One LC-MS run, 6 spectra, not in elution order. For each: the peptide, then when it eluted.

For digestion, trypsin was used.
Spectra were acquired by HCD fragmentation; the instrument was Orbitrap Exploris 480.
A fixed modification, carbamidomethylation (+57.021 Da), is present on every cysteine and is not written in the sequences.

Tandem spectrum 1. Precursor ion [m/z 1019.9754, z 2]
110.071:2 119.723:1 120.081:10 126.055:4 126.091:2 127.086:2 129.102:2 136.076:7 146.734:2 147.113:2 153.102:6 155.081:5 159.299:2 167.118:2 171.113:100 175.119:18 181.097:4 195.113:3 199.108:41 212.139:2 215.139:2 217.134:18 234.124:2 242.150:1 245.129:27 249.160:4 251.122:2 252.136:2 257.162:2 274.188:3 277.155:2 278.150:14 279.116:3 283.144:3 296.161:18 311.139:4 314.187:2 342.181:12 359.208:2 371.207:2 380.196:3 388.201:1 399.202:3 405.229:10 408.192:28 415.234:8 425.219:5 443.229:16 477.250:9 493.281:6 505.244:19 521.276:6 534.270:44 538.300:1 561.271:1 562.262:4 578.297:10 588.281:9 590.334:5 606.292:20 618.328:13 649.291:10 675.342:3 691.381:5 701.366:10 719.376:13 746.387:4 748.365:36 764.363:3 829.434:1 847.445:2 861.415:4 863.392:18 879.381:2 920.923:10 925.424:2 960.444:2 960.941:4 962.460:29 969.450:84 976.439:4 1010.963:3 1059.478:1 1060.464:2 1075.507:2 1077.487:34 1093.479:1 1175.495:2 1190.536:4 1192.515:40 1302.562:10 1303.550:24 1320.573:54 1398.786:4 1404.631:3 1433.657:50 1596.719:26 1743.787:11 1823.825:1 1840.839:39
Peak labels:
a(2)	171.113
y(16)++	969.450
y(11)	1320.573
y(12)	1433.657
y(4)	534.270
b(2)	199.108
y(10)	1192.515
y(15)	1840.839
y(6)	748.365
b(9)	1077.487
b(8)	962.460
int(PFY)	408.192
int(PF)	245.129
y(13)	1596.719
y(11)-NH3	1303.550
b(5)	606.292
int(PPFY)	505.244
int(PF-CO)	217.134
b(3)	296.161
y(1)	175.119
y(7)	863.392
b(4)	443.229
b(3)-H2O	278.150
b(6)	719.376
int(PPFYI)	618.328
int(PPF)	342.181
y(14)	1743.787
y(5)	649.291
imm F	120.081
a(5)	578.297
y(11)-H2O	1302.562
y(3)	405.229
b(6)-H2O	701.366
y(15)++	920.923
b(5)-H2O	588.281
a(4)	415.234
imm Y	136.076
int(PFYI)	521.276
a(6)	691.381
b(4)-H2O	425.219
b(2)-H2O	181.097
int(PPFYIQ)	746.387
int(FY)	311.139
y(16)-NH3++	960.941
int(YI-CO)	249.160
int(PP)	195.113
parent-H2O++	1010.963
int(FY-CO)	283.144
y(2)	274.188
int(PFYIQD)	764.363
y(2)-NH3	257.162
int(PP-CO)	167.118
y(10)-NH3	1175.495
int(YI)	277.155
y(16)-H2O++	960.444
b(9)-NH3	1060.464
int(IQ)	242.150
b(9)-H2O	1059.478
y(3)-NH3	388.201
y(15)-NH3	1823.825
Top candidate: TPPFYIQDDVDVDEMVR (0.99)
RT: 68.6 min

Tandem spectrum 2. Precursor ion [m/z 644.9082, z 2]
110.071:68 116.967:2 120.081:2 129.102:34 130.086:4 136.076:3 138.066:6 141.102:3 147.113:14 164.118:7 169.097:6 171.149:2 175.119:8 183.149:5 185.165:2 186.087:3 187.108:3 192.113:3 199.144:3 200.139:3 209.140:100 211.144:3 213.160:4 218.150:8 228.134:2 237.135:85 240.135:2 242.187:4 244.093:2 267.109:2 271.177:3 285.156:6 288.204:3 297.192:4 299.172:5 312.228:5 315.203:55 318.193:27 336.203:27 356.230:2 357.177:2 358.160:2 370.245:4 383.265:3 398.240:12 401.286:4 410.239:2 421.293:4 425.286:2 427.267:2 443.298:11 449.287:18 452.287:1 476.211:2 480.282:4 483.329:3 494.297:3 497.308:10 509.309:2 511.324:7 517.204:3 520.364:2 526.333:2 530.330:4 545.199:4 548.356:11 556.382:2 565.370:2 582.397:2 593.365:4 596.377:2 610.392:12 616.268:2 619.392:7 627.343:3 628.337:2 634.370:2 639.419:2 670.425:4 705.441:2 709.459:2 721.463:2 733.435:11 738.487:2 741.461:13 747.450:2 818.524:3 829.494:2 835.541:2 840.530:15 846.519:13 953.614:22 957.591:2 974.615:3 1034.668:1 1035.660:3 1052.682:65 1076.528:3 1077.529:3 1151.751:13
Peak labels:
a(2)	209.140
b(2)	237.135
imm H	110.071
y(10)	1052.682
y(3)	315.203
y(1)-H2O	129.102
b(3)-H2O	318.193
b(3)	336.203
y(9)	953.614
b(4)	449.287
y(8)	840.530
y(1)	147.113
y(7)	741.461
y(11)	1151.751
b(8)	846.519
int(IVAN)	398.240
b(7)	733.435
b(5)	548.356
y(4)	443.298
y(2)	218.150
b(6)	619.392
int(VAN)	285.156
int(PA)	169.097
int(ANL)	299.172
int(VVI)	312.228
y(6)	670.425
int(LK)	242.187
int(VI)	213.160
y(3)-H2O	297.192
y(1)-NH3	130.086
a(4)	421.293
int(AN)	186.087
int(VIVA)	383.265
b(9)	974.615
int(PA-CO)	141.102
y(10)-NH3	1035.660
a(8)	818.524
int(VV)	199.144
y(2)-H2O	200.139
int(NL)	228.134
y(5)	556.382
a(5)	520.364
int(NLK)	356.230
int(VI-CO)	185.165
y(4)-H2O	425.286
b(8)-NH3	829.494
int(ANLK)	427.267
a(7)	705.441
b(9)-NH3	957.591
int(VV-CO)	171.149
Top candidate: HVVIVANLKPAK (0.99)
RT: 46.5 min

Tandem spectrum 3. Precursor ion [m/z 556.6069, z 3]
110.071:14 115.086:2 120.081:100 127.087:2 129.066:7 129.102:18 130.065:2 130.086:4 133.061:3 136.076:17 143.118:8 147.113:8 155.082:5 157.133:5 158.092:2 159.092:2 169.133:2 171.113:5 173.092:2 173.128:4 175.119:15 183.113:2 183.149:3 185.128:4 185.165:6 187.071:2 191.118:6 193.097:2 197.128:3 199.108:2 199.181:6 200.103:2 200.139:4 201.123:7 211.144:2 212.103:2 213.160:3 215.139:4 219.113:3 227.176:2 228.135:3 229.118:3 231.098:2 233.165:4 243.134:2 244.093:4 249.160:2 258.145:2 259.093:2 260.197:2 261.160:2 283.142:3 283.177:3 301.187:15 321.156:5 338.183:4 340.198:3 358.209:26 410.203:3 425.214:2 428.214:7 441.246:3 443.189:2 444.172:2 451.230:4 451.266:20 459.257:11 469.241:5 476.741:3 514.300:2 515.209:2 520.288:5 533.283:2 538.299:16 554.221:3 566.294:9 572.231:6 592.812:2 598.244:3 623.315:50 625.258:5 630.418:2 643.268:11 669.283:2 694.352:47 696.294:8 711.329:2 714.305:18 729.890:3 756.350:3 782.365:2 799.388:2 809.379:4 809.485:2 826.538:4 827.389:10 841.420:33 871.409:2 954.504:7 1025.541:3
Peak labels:
imm F	120.081
y(5)	623.315
y(6)	694.352
y(7)	841.420
y(3)	451.266
b(9)	714.305
imm Y	136.076
y(1)	175.119
b(8)	643.268
b(10)	827.389
y(4)	566.294
b(9)-H2O	696.294
b(2)	129.066
int(DL-CO)	201.123
y(8)	954.504
int(FA-CO)	191.118
b(7)	572.231
int(AL-CO)	157.133
b(8)-H2O	625.258
y(2)-NH3	321.156
y(8)-NH3++	469.241
b(10)-H2O	809.379
int(GGE)	244.093
y(2)	338.183
int(LF-CO)	233.165
int(AL)	185.128
y(9)	1025.541
int(FA)	219.113
b(7)-H2O	554.221
int(DL)	229.118
y(1)-NH3	158.092
int(GE)	187.071
b(6)	443.189
int(LF)	261.160
int(EE-CO)	231.098
b(3)	200.103
int(EE)	259.093
Top candidate: AGAGGEEAALFAGDLYR (0.99)
RT: 63.7 min

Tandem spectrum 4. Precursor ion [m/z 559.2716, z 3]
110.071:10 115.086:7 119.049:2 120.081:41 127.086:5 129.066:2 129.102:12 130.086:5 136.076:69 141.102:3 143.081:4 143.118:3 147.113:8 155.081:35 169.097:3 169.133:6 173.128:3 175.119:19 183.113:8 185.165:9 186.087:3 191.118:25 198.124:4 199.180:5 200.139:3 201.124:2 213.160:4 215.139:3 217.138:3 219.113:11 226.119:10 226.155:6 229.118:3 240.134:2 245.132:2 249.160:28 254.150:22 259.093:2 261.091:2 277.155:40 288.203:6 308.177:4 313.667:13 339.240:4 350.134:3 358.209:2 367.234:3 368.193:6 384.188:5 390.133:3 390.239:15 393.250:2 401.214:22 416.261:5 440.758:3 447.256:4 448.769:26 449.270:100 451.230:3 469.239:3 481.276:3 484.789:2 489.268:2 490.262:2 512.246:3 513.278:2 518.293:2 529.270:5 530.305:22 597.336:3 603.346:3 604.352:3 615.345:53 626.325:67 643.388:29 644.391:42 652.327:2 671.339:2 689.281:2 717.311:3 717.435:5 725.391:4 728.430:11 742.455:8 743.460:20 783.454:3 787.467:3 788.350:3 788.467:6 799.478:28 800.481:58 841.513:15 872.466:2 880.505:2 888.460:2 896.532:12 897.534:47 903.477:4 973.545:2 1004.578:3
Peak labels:
imm Y	136.076
y(5)	626.325
y(3)	401.214
y(1)	175.119
y(5)++	313.667
y(4)	529.270
y(3)-NH3	384.188
y(6)	725.391
a(2)	217.138
b(7)	788.350
b(6)	717.311
y(4)-NH3	512.246
y(7)	888.460
b(2)	245.132
Top candidate: LMEEVDAYVPQPER (0.99)
Likely co-fragmented peptide: FAPGVLNQLR (2+), giving b(2) 219.113, y(2) 288.203, y(3) 416.261, y(4) 530.305, y(5) 643.388, y(6) 742.455, y(7) 799.478, y(8) 896.532
RT: 59.0 min

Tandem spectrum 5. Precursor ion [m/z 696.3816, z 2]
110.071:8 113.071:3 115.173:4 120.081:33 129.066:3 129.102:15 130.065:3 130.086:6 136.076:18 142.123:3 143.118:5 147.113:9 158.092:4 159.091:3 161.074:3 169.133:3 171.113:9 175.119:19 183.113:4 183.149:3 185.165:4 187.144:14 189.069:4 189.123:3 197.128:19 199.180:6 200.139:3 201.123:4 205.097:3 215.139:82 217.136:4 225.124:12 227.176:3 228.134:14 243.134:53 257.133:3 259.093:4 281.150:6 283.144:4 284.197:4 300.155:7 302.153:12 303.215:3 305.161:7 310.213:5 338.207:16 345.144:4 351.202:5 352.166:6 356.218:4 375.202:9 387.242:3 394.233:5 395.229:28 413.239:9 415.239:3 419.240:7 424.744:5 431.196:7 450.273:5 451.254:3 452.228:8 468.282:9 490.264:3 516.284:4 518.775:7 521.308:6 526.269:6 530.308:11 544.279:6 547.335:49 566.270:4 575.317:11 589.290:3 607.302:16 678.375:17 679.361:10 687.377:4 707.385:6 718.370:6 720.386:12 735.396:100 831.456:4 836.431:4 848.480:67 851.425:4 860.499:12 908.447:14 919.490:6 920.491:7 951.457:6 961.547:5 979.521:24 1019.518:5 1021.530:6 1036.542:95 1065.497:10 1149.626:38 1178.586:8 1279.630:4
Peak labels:
y(6)	735.396
y(9)	1036.542
a(2)	215.139
y(7)	848.480
b(2)	243.134
y(4)	547.335
y(10)	1149.626
imm F	120.081
b(4)-H2O	395.229
y(8)	979.521
y(5)	678.375
b(3)-H2O	338.207
y(1)-H2O	129.102
int(LGM)	302.153
b(2)-H2O	225.124
y(10)++	575.317
y(4)-NH3	530.308
b(4)	413.239
y(1)	147.113
int(LG)	171.113
y(9)++	518.775
y(1)-NH3	130.086
b(5)	544.279
y(6)-NH3	718.370
b(5)-H2O	526.269
int(LL-CO)	199.180
y(9)-NH3	1019.518
int(LG-CO)	143.118
y(7)++	424.744
y(7)-NH3	831.456
parent-H2O++	687.377
b(3)	356.218
int(GM)	189.069
a(5)	516.284
int(LLG)	284.197
y(2)	303.215
int(LL)	227.176
y(8)++	490.264
int(LLGM)	415.239
int(GM-CO)	161.074
Top candidate: ELLGMLGMPFRK (0.99)
RT: 67.7 min

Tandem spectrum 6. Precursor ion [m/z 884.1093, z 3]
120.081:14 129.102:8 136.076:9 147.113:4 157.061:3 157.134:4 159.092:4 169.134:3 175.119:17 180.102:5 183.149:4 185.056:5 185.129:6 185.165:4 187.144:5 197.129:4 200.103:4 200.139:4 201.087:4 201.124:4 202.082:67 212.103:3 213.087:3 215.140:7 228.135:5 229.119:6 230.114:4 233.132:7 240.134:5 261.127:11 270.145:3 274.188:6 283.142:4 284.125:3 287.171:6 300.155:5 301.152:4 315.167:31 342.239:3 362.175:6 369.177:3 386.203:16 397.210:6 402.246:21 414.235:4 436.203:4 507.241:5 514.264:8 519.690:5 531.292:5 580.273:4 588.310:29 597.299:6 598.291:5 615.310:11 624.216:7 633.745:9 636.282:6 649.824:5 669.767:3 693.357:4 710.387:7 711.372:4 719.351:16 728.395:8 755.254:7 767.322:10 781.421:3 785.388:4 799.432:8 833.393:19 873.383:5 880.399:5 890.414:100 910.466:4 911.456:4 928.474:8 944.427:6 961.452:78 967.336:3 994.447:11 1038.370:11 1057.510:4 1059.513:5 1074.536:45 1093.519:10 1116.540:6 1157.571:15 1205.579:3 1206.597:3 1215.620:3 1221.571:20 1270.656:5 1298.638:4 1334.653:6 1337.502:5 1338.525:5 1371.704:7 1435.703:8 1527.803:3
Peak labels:
y(9)	890.414
y(10)	961.452
b(2)	202.082
y(11)	1074.536
b(3)	315.167
y(6)	588.310
y(4)	402.246
y(12)	1221.571
y(8)	833.393
y(1)	175.119
y(7)	719.351
b(4)	386.203
y(12)-CH4SO	1157.571
int(LM(ox))	261.127
b(6)	615.310
b(9)	928.474
b(5)	514.264
b(8)	799.432
b(7)	728.395
y(14)	1435.703
y(14)-CH4SO	1371.704
int(LM(ox)-CO)	233.132
b(7)-H2O	710.387
int(TL)	215.140
y(2)	274.188
a(3)	287.171
y(13)	1334.653
y(10)-NH3	944.427
int(IA)	185.129
b(6)-H2O	597.299
int(TLM(ox))	362.175
b(11)	1116.540
y(13)-CH4SO	1270.656
y(5)	531.292
b(10)	1059.513
int(TL-CO)	187.144
int(NI)	228.135
y(9)-NH3	873.383
b(2)-NH3	185.056
b(9)-H2O	910.466
b(7)-NH3	711.372
int(NI-CO)	200.139
int(QT)	230.114
int(VT)	201.124
y(11)-NH3	1057.510
int(IAQT)	414.235
b(13)-H2O	1298.638
int(AQ)	200.103
int(AQT)	301.152
int(TL-H2O)	197.129
int(IA-CO)	157.134
int(AQT-H2O)	283.142
int(AE)	201.087
b(4)-NH3	369.177
b(8)-H2O	781.421
int(QT-H2O)	212.103
y(16)-CH4SO	1527.803
Top candidate: SNIAQTLAEMGVTLM(ox)LAGNMGEGAVR (0.99)
RT: 78.2 min